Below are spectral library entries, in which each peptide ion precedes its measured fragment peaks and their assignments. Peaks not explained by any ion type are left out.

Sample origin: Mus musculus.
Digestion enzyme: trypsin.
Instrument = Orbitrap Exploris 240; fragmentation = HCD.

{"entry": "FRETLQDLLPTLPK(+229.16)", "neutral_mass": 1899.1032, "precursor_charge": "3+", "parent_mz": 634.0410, "mz_values": [120.081, 230.170, 237.167, 376.275, 473.328, 534.266, 586.412, 647.350, 687.459, 775.409, 784.513, 890.435, 1088.609, 1116.603], "intensity_values": [58, 38, 7, 35, 100, 4, 9, 6, 8, 4, 24, 58, 16, 12], "assignment": ["F immonium", "intact tag", "y_2^2", "y_1", "y_2", "b_4", "y_3", "b_5", "y_4", "b_6", "y_5", "b_7", "a_9", "b_9"]}
Confidence: confident